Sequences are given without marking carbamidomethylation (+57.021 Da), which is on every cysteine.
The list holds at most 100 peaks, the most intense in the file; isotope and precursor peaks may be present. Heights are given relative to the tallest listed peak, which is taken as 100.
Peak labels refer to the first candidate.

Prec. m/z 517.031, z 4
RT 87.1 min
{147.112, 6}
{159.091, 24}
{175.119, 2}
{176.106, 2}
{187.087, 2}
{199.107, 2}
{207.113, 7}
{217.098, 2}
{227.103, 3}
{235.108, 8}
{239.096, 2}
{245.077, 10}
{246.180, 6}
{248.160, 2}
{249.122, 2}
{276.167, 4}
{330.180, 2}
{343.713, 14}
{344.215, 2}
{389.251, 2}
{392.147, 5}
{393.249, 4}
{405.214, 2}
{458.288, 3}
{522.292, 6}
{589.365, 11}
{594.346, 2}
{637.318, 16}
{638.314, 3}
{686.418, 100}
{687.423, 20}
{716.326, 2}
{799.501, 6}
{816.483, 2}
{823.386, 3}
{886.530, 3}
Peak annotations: y(1) +K = 147.112; y(2) +V = 246.180; y(3) +F = 393.249; y(4) +E = 522.292; y(5) +D = 637.318; y(6) +W = 823.386; b(2) +FK = 276.167; b(3) +E = 405.214; b(7) = 816.483; b(8)^2 +V = 458.288; imm(W) = 159.091
Proposed peptide: FKELGLKVPETWDEFVK
Certainty: 99%
Modified residues: none
Formula: C99H149N21O27
Calculated monoisotopic mass: 2064.0932 Da
Intensity explained: 26%
Protein's organism: Streptococcus mutans
Observed mass: 2064.095 Da
Order not fixed by the main ion series: F1-K2, L4-K7, P9-T11

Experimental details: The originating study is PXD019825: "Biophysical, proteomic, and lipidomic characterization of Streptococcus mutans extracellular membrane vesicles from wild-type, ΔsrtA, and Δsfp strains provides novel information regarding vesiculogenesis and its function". Sample: Streptococcus mutans serotype C. Experimental condition: material: cytoplasmic membrane; medium: Terleckyj defined medium; genotype: sfp deletion. Peptides were produced with trypsin as the protease. Mass spectrometer: Q Exactive HF.